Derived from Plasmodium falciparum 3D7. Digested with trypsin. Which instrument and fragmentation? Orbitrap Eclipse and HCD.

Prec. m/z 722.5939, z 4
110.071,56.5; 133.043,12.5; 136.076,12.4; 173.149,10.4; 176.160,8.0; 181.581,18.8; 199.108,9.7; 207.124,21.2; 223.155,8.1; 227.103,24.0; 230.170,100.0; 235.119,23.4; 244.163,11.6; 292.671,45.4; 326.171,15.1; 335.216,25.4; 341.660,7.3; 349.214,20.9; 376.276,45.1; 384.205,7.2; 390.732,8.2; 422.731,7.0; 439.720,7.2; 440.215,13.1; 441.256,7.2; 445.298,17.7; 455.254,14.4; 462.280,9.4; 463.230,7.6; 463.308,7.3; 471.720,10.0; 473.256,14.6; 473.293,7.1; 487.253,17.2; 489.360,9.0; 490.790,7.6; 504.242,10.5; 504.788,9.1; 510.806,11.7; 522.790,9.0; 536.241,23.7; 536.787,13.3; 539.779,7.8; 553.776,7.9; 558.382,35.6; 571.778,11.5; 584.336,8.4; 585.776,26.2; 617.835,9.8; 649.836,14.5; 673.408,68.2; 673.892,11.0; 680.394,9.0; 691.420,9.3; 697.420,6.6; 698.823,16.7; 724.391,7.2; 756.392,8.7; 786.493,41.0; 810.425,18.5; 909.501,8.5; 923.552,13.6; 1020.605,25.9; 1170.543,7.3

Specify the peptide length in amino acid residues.
The peptide is 19 residues long.

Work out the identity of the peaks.
immonium H: 110.071
immonium C(cam): 133.043
int PE-CO: 199.108
int PH-CO: 207.124
y2-H3PO4^2: 223.155
int PE: 227.103
tag ion: 230.170
int PH: 235.119
b3-H3PO4^2: 292.671
int EVP: 326.171
b3^2: 341.660
b4-H3PO4^2: 349.214
y1: 376.276
b5-H3PO4^2: 422.731
int PEVN: 440.215
y2-H3PO4: 445.298
y6-H3PO4^2: 462.280
int PHID: 463.230
b5^2: 471.720
b6-H3PO4^2: 487.253
y7-H3PO4^2: 510.806
b6^2: 536.241
b7-H3PO4^2: 536.787
y3-H3PO4: 558.382
b3-H3PO4: 584.336
b7^2: 585.776
b9-H3PO4^2: 649.836
y4-H3PO4: 673.408
b4-H3PO4: 697.420
b9^2: 698.823
b11-H3PO4^2: 756.392
y5-H3PO4: 786.493
y12-H3PO4^2: 810.425
y6-H3PO4: 923.552
y7-H3PO4: 1020.605
b7: 1170.543

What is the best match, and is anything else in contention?
- [+229.1629]-RES[+79.9663]IM[+15.9949]EVPEVNC[+57.0215]PHIDIS[+79.9663]K[+229.1629] (prob. 99%)

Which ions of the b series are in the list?
b3, b5, b6, b7 and b9.

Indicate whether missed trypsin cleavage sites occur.
No cut occurred after R1, so the count is 1.

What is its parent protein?
Inner membrane complex protein 1g, putative (PF3D7_0525800, Q8I3K7), residues 153 to 171.

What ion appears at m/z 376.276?
The ion at m/z 376.276 is y1, corresponding to the last residue (K), charge 1+.